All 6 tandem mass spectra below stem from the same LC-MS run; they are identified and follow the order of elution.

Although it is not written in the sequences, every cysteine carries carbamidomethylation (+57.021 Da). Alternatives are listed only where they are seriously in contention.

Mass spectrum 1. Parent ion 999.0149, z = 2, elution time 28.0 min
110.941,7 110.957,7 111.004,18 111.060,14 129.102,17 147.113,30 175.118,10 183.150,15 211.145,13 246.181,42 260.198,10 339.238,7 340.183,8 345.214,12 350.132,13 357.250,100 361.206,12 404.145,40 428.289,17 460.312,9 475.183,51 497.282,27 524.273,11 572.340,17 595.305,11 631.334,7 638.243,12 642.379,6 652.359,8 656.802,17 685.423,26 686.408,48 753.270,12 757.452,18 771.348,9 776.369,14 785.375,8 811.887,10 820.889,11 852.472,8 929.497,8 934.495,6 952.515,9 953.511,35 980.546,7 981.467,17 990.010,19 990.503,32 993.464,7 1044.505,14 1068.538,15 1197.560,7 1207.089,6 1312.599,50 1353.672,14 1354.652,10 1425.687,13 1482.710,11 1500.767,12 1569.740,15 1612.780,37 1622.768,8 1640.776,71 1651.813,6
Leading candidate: RKPDEVLDDEDIGSAPLK - 0.99
PTMs: none
Monoisotopic mass: 1996.0113 Da
Intensity explained: 61%
Organism: Bos taurus
Order not fixed by the main ion series: R1-D4, E5-D8
Fragment ions:
110.941,7[n/a] 110.957,7[n/a] 111.004,18[n/a] 111.060,14[n/a] 129.102,17[y1-H2O+] 147.113,30[y1+] 175.118,10[n/a] 183.150,15[PL-CO internal] 211.145,13[PL internal] 246.181,42[n/a] 260.198,10[y2+] 339.238,7[y3-H2O+] 340.183,8[n/a] 345.214,12[n/a] 350.132,13[n/a] 357.250,100[y3+] 361.206,12[n/a] 404.145,40[n/a] 428.289,17[y4+] 460.312,9[n/a] 475.183,51[n/a] 497.282,27[b4+] 524.273,11[n/a] 572.340,17[y6+] 595.305,11[n/a] 631.334,7[n/a] 638.243,12[n/a] 642.379,6[n/a] 652.359,8[n/a] 656.802,17[b11++] 685.423,26[y7+] 686.408,48[n/a] 753.270,12[n/a] 757.452,18[n/a] 771.348,9[n/a] 776.369,14[b14-H2O++] 785.375,8[b14++] 811.887,10[b15-H2O++] 820.889,11[b15++] 852.472,8[n/a] 929.497,8[y9+] 934.495,6[n/a] 952.515,9[n/a] 953.511,35[b8+] 980.546,7[n/a] 981.467,17[n/a] 990.010,19[parent-H2O++] 990.503,32[parent-NH3++] 993.464,7[n/a] 1044.505,14[y10+] 1068.538,15[b9+] 1197.560,7[b10+] 1207.089,6[n/a] 1312.599,50[b11+] 1353.672,14[y13-H2O+] 1354.652,10[y13-NH3+] 1425.687,13[b12+] 1482.710,11[b13+] 1500.767,12[y14+] 1569.740,15[b14+] 1612.780,37[a15+] 1622.768,8[b15-H2O+] 1640.776,71[b15+] 1651.813,6[n/a]

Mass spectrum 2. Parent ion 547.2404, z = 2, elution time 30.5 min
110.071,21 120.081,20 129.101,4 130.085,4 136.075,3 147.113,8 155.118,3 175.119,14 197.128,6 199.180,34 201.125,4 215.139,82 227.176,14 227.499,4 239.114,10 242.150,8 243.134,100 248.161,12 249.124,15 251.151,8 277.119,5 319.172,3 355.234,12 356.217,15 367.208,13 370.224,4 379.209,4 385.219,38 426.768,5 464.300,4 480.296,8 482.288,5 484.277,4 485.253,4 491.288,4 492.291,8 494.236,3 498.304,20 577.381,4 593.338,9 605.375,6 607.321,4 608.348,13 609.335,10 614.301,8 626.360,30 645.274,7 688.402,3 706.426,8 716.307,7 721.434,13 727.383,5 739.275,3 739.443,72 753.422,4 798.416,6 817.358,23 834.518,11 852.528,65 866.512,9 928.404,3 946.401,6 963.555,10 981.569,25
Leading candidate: FETACFYR - 0.90
PTMs: only the fixed ones
Monoisotopic mass: 1092.4699 Da
Intensity explained: 12%
Organism: Bos taurus
Order not fixed by the main ion series: F6-Y7
Fragment ions:
110.071,21[n/a] 120.081,20[immonium F] 129.101,4[n/a] 130.085,4[n/a] 136.075,3[immonium Y] 147.113,8[n/a] 155.118,3[n/a] 175.119,14[y1+] 197.128,6[n/a] 199.180,34[n/a] 201.125,4[n/a] 215.139,82[n/a] 227.176,14[n/a] 227.499,4[n/a] 239.114,10[n/a] 242.150,8[n/a] 243.134,100[n/a] 248.161,12[n/a] 249.124,15[a2+] 251.151,8[n/a] 277.119,5[b2+] 319.172,3[n/a] 355.234,12[n/a] 356.217,15[n/a] 367.208,13[n/a] 370.224,4[n/a] 379.209,4[n/a] 385.219,38[n/a] 426.768,5[n/a] 464.300,4[n/a] 480.296,8[n/a] 482.288,5[n/a] 484.277,4[n/a] 485.253,4[y3+] 491.288,4[n/a] 492.291,8[n/a] 494.236,3[n/a] 498.304,20[n/a] 577.381,4[n/a] 593.338,9[n/a] 605.375,6[n/a] 607.321,4[n/a] 608.348,13[n/a] 609.335,10[n/a] 614.301,8[n/a] 626.360,30[n/a] 645.274,7[y4+] 688.402,3[n/a] 706.426,8[n/a] 716.307,7[y5+] 721.434,13[n/a] 727.383,5[n/a] 739.275,3[n/a] 739.443,72[n/a] 753.422,4[n/a] 798.416,6[n/a] 817.358,23[y6+] 834.518,11[n/a] 852.528,65[n/a] 866.512,9[n/a] 928.404,3[y7-H2O+] 946.401,6[y7+] 963.555,10[n/a] 981.569,25[n/a]
Further peaks fit a co-eluting peptide: LEILQIHTK (2+, m/z 547.83): y1+ 147.113, b2+ 243.134, y2+ 248.161, b3+ 356.217, y3+ 385.219, y4+ 498.304, y5+ 626.360, y6+ 739.443, y7+ 852.528, y8+ 981.569

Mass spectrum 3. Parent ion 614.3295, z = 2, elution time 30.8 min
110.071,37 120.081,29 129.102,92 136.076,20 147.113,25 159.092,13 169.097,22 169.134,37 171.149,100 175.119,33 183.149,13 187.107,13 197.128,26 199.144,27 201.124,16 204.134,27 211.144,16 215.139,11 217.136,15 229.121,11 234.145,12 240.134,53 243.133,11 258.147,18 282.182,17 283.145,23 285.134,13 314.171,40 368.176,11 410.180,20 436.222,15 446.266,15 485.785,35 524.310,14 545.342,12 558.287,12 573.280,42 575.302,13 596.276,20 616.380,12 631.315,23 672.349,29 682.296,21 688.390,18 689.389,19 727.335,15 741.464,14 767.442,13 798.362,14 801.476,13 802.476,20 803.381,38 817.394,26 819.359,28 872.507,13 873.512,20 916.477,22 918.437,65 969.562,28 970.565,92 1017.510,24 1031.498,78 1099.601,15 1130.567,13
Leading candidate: IPVTWTNPSGR - 0.90
PTMs: none
Monoisotopic mass: 1226.6408 Da
Intensity explained: 13%
Organism: Bos taurus
Order not fixed by the main ion series: I1-P2, T6-G10
Fragment ions:
110.071,37[n/a] 120.081,29[n/a] 129.102,92[n/a] 136.076,20[n/a] 147.113,25[n/a] 159.092,13[immonium W] 169.097,22[n/a] 169.134,37[n/a] 171.149,100[n/a] 175.119,33[y1+] 183.149,13[a2+] 187.107,13[n/a] 197.128,26[n/a] 199.144,27[n/a] 201.124,16[n/a] 204.134,27[n/a] 211.144,16[b2+] 215.139,11[n/a] 217.136,15[n/a] 229.121,11[n/a] 234.145,12[n/a] 240.134,53[n/a] 243.133,11[n/a] 258.147,18[n/a] 282.182,17[n/a] 283.145,23[n/a] 285.134,13[n/a] 314.171,40[n/a] 368.176,11[n/a] 410.180,20[n/a] 436.222,15[n/a] 446.266,15[n/a] 485.785,35[n/a] 524.310,14[n/a] 545.342,12[n/a] 558.287,12[n/a] 573.280,42[n/a] 575.302,13[n/a] 596.276,20[n/a] 616.380,12[n/a] 631.315,23[y6+] 672.349,29[n/a] 682.296,21[n/a] 688.390,18[n/a] 689.389,19[n/a] 727.335,15[n/a] 741.464,14[n/a] 767.442,13[n/a] 798.362,14[n/a] 801.476,13[n/a] 802.476,20[n/a] 803.381,38[n/a] 817.394,26[y7+] 819.359,28[n/a] 872.507,13[n/a] 873.512,20[n/a] 916.477,22[n/a] 918.437,65[y8+] 969.562,28[n/a] 970.565,92[n/a] 1017.510,24[y9+] 1031.498,78[n/a] 1099.601,15[n/a] 1130.567,13[n/a]
Further peaks fit a co-eluting peptide: KEPALLELEGK (2+, m/z 613.85): y1+ 147.113, y2+ 204.134, b2+ 258.147, y5+ 575.302, y6+ 688.390, y8+ 872.507, y9+ 969.562

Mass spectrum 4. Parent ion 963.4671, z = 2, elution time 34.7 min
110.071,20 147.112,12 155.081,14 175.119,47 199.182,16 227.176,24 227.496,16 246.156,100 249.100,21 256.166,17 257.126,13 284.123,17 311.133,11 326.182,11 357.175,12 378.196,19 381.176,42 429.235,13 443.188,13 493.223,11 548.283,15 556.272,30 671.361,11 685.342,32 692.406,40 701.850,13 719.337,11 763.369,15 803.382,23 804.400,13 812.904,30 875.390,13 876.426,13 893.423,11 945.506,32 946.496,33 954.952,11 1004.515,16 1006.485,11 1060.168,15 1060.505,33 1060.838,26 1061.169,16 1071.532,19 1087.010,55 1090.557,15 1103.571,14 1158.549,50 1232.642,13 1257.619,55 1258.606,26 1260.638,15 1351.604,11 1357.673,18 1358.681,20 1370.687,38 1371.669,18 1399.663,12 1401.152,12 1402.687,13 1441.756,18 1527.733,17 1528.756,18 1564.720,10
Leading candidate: [Gln->pyro-Glu]-QHLSNMEVQLASQSSQR - 0.90
PTMs: cyclisation to pyroglutamate on the N-terminus
Monoisotopic mass: 1924.9061 Da
Intensity explained: 14%
Organism: Bos taurus
Order not fixed by the main ion series: Q1-H2, S4-M6, Q9-L10, A11-Q16
Fragment ions:
110.071,20[immonium H] 147.112,12[n/a] 155.081,14[n/a] 175.119,47[y1+] 199.182,16[n/a] 227.176,24[n/a] 227.496,16[n/a] 246.156,100[n/a] 249.100,21[b2+] 256.166,17[n/a] 257.126,13[n/a] 284.123,17[n/a] 311.133,11[n/a] 326.182,11[n/a] 357.175,12[n/a] 378.196,19[n/a] 381.176,42[n/a] 429.235,13[n/a] 443.188,13[n/a] 493.223,11[n/a] 548.283,15[n/a] 556.272,30[n/a] 671.361,11[n/a] 685.342,32[n/a] 692.406,40[n/a] 701.850,13[n/a] 719.337,11[n/a] 763.369,15[y7+] 803.382,23[b15-H2O++] 804.400,13[n/a] 812.904,30[n/a] 875.390,13[n/a] 876.426,13[n/a] 893.423,11[n/a] 945.506,32[n/a] 946.496,33[n/a] 954.952,11[parent-NH3++] 1004.515,16[y9+] 1006.485,11[n/a] 1060.168,15[n/a] 1060.505,33[n/a] 1060.838,26[n/a] 1061.169,16[n/a] 1071.532,19[n/a] 1087.010,55[n/a] 1090.557,15[n/a] 1103.571,14[y10+] 1158.549,50[n/a] 1232.642,13[y11+] 1257.619,55[n/a] 1258.606,26[n/a] 1260.638,15[n/a] 1351.604,11[n/a] 1357.673,18[n/a] 1358.681,20[n/a] 1370.687,38[n/a] 1371.669,18[n/a] 1399.663,12[n/a] 1401.152,12[n/a] 1402.687,13[n/a] 1441.756,18[n/a] 1527.733,17[n/a] 1528.756,18[n/a] 1564.720,10[y14+]

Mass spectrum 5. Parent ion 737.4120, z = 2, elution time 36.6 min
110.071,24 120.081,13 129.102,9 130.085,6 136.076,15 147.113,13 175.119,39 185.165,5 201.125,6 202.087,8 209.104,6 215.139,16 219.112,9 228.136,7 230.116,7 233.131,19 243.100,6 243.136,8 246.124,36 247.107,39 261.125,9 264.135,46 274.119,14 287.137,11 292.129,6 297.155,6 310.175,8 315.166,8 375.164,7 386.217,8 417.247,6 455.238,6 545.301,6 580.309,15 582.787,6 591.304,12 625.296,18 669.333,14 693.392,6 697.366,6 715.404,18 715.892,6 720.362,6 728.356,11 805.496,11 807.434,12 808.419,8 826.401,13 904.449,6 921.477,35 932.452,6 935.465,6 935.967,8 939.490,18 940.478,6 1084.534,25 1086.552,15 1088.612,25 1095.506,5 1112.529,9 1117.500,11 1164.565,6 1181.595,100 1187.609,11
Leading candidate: TQRPADVIFATVR - 0.90
PTMs: none
Monoisotopic mass: 1472.8100 Da
Intensity explained: 13%
Order not fixed by the main ion series: T1-Q2, P4-D6, V7-V12
Fragment ions:
110.071,24[n/a] 120.081,13[immonium F] 129.102,9[n/a] 130.085,6[n/a] 136.076,15[n/a] 147.113,13[n/a] 175.119,39[y1+] 185.165,5[n/a] 201.125,6[n/a] 202.087,8[n/a] 209.104,6[n/a] 215.139,16[n/a] 219.112,9[n/a] 228.136,7[n/a] 230.116,7[b2+] 233.131,19[n/a] 243.100,6[n/a] 243.136,8[n/a] 246.124,36[n/a] 247.107,39[n/a] 261.125,9[n/a] 264.135,46[n/a] 274.119,14[n/a] 287.137,11[n/a] 292.129,6[n/a] 297.155,6[n/a] 310.175,8[n/a] 315.166,8[n/a] 375.164,7[n/a] 386.217,8[b3+] 417.247,6[n/a] 455.238,6[n/a] 545.301,6[n/a] 580.309,15[n/a] 582.787,6[n/a] 591.304,12[n/a] 625.296,18[n/a] 669.333,14[b6+] 693.392,6[n/a] 697.366,6[n/a] 715.404,18[n/a] 715.892,6[n/a] 720.362,6[n/a] 728.356,11[n/a] 805.496,11[y7+] 807.434,12[n/a] 808.419,8[n/a] 826.401,13[n/a] 904.449,6[n/a] 921.477,35[n/a] 932.452,6[n/a] 935.465,6[n/a] 935.967,8[n/a] 939.490,18[n/a] 940.478,6[n/a] 1084.534,25[n/a] 1086.552,15[n/a] 1088.612,25[y10+] 1095.506,5[n/a] 1112.529,9[n/a] 1117.500,11[n/a] 1164.565,6[n/a] 1181.595,100[n/a] 1187.609,11[n/a]

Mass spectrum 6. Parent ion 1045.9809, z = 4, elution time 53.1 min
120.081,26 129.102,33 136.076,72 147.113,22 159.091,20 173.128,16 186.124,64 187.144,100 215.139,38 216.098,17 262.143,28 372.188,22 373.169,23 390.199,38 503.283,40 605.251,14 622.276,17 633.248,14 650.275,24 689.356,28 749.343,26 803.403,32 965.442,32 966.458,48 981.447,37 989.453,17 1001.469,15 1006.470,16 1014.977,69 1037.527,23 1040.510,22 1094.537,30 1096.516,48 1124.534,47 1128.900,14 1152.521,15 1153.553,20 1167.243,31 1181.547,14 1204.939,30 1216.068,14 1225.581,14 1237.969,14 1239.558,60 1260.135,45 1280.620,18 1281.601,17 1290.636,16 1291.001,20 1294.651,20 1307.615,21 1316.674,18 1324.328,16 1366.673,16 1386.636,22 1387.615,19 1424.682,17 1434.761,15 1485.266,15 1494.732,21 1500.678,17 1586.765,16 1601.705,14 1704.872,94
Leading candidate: YSGDNIVYKPPGHSAPDMVYLGSMTNFDGTYNWIQDK - 0.99
PTMs: none
Monoisotopic mass: 4179.8983 Da
Intensity explained: 53%
Organism: Bos taurus
Order not fixed by the main ion series: Y1-I6, Y8-K9, P10-A15, P16-M18, L21-G22, S23-M24, G29-T30
Fragment ions:
120.081,26[immonium F] 129.102,33[y1-H2O+] 136.076,72[immonium Y] 147.113,22[y1+] 159.091,20[immonium W] 173.128,16[n/a] 186.124,64[n/a] 187.144,100[n/a] 215.139,38[n/a] 216.098,17[TN internal] 262.143,28[y2+] 372.188,22[y3-H2O+] 373.169,23[y3-NH3+] 390.199,38[y3+] 503.283,40[y4+] 605.251,14[n/a] 622.276,17[n/a] 633.248,14[b6-NH3+] 650.275,24[b6+] 689.356,28[y5+] 749.343,26[b7+] 803.403,32[y6+] 965.442,32[b18++] 966.458,48[y7+] 981.447,37[b27+++] 989.453,17[n/a] 1001.469,15[n/a] 1006.470,16[b19-NH3++] 1014.977,69[b19++] 1037.527,23[n/a] 1040.510,22[b9+] 1094.537,30[n/a] 1096.516,48[b20++] 1124.534,47[y9+] 1128.900,14[n/a] 1152.521,15[n/a] 1153.553,20[n/a] 1167.243,31[n/a] 1181.547,14[b22++] 1204.939,30[n/a] 1216.068,14[b23-H2O++] 1225.581,14[n/a] 1237.969,14[n/a] 1239.558,60[y10+] 1260.135,45[n/a] 1280.620,18[n/a] 1281.601,17[b24-H2O++] 1290.636,16[n/a] 1291.001,20[n/a] 1294.651,20[n/a] 1307.615,21[n/a] 1316.674,18[n/a] 1324.328,16[n/a] 1366.673,16[n/a] 1386.636,22[y11+] 1387.615,19[n/a] 1424.682,17[n/a] 1434.761,15[n/a] 1485.266,15[n/a] 1494.732,21[n/a] 1500.678,17[y12+] 1586.765,16[b15+] 1601.705,14[y13+] 1704.872,94[n/a]

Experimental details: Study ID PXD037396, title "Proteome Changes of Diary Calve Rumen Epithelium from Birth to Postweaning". The sample material stems from Bos taurus. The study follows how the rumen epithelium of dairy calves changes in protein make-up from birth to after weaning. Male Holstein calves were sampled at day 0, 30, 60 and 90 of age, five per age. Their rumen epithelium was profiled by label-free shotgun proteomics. The digestion used trypsin. MS instrument: Q Exactive HF | fragmentation: HCD.